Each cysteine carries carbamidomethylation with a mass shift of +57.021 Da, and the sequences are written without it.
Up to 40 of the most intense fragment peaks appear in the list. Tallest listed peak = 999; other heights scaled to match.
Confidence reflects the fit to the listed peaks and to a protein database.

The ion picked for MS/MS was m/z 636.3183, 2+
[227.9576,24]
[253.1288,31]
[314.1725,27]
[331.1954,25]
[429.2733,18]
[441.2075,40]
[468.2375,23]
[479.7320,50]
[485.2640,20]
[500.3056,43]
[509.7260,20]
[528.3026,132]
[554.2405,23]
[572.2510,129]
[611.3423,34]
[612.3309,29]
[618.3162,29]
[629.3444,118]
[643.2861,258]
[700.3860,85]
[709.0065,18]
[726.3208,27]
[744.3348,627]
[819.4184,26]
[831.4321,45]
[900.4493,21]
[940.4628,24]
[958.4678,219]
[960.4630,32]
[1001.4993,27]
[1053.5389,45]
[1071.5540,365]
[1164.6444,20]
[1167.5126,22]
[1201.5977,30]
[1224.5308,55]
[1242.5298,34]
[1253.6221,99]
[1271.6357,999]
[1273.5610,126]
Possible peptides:
1. AELK(hib)TAMSTPH | 90%
Modifications: hydroxyisobutyrylation on K4
Elemental formula: C54H90N14O19S
Theoretical neutral mass: 1270.6227 Da
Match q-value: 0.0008
Fragment assignments:
[227.9576,24] unknown
[253.1288,31] y2+
[314.1725,27] b3+
[331.1954,25] unknown
[429.2733,18] int LK(hib)T
[441.2075,40] y4+
[468.2375,23] unknown
[479.7320,50] y8++
[485.2640,20] unknown
[500.3056,43] a4+
[509.7260,20] unknown
[528.3026,132] b4+
[554.2405,23] y5-H2O+
[572.2510,129] y5+
[611.3423,34] b5-H2O+
[612.3309,29] b5-NH3+
[618.3162,29] unknown
[629.3444,118] b5+
[643.2861,258] y6+
[700.3860,85] b6+
[709.0065,18] unknown
[726.3208,27] y7-H2O+
[744.3348,627] y7+
[819.4184,26] unknown
[831.4321,45] b7+
[900.4493,21] b8-H2O+
[940.4628,24] y8-H2O+
[958.4678,219] y8+
[960.4630,32] unknown
[1001.4993,27] b9-H2O+
[1053.5389,45] y9-H2O+
[1071.5540,365] y9+
[1164.6444,20] unknown
[1167.5126,22] unknown
[1201.5977,30] unknown
[1224.5308,55] unknown
[1242.5298,34] unknown
[1253.6221,99] unknown
[1271.6357,999] precursor+
[1273.5610,126] unknown

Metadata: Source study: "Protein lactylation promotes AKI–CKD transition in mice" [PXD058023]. Sampled organism(s): Mus musculus. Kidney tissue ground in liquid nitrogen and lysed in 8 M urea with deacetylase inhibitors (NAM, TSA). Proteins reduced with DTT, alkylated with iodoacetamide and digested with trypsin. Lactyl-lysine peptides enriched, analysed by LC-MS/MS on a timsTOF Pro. Experimental condition: material: kidney. Protein cleavage by trypsin. Run on timsTOF Pro. Fragment m/z values are singly charged equivalents where a charge could be assigned, and as recorded otherwise.